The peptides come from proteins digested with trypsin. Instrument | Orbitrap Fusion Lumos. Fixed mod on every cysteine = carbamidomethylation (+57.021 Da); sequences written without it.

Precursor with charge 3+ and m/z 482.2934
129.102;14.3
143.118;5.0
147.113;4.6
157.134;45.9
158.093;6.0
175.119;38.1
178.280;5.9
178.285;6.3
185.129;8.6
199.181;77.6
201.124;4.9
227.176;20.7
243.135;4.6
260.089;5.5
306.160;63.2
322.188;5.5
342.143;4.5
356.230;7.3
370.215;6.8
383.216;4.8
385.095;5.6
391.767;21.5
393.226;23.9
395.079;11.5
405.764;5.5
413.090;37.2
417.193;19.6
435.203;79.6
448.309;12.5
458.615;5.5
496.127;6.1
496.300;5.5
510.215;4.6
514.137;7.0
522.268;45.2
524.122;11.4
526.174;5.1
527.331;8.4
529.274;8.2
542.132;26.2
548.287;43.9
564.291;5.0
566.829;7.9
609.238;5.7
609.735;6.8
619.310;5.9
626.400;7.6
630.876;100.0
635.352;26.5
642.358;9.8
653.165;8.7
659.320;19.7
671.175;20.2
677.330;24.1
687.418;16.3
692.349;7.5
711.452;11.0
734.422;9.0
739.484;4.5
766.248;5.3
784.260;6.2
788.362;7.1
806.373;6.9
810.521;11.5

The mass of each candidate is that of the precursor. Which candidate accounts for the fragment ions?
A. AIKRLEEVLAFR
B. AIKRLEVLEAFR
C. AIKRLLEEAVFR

Choice B (AIKRLEVLEAFR). The matched b and y ions number 10 for A, 14 for B and 6 for C.

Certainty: very strong
Explained peaks:
ion	m/z
a2	157.134
y1-NH3	158.093
y1	175.119
b2	185.129
y2	322.188
b6++	356.230
y3	393.226
b7++	405.764
y11+++	458.615
y4	522.268
int KRLE	527.331
y9++	566.829
y10++	630.876
y5	635.352
y11++	687.418
b6	711.452
y6	734.422
b7	810.521